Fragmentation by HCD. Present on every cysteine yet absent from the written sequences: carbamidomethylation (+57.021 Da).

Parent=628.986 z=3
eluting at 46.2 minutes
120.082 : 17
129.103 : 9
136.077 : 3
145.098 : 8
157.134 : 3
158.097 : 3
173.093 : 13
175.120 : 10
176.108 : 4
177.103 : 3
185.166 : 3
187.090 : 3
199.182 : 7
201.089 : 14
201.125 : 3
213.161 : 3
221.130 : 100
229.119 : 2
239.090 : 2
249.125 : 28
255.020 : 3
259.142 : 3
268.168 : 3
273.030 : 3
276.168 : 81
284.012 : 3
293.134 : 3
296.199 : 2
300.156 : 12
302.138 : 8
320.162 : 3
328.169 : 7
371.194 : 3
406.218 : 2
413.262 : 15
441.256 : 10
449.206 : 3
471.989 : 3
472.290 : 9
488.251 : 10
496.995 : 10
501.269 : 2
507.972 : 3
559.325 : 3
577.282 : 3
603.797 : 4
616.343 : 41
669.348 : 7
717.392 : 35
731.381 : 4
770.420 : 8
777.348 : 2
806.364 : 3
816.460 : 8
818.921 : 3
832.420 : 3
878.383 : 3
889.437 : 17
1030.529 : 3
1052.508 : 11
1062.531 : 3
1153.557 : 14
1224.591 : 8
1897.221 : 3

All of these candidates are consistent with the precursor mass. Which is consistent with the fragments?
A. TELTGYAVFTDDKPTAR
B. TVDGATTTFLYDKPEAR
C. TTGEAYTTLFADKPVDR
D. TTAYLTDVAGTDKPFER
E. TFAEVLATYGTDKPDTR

Answer: E
Series b and y, matched ions: 1 for A, 2 for B, 1 for C, 1 for D and 16 for E.

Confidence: almost certain, 99%
Peak assignments: 120.082 is imm. F, 136.077 is imm. Y, 145.098 is internal AT-CO, 173.093 is internal AT, 175.120 is y1+, 185.166 is internal VL-CO, 201.089 is internal AE, 201.125 is internal EV-CO, 213.161 is internal VL, 221.130 is a2+, 229.119 is internal EV, 249.125 is b2+, 259.142 is y2-NH3+, 276.168 is y2+, 300.156 is internal AEV, 320.162 is b3+, 449.206 is b4+, 488.251 is y4+, 577.282 is y10++, 603.797 is y11-H2O++, 616.343 is y5+, 669.348 is y12++, 731.381 is y6+, 818.921 is y15++, 832.420 is y7+, 889.437 is y8+, 1052.508 is y9+, 1153.557 is y10+, 1224.591 is y11+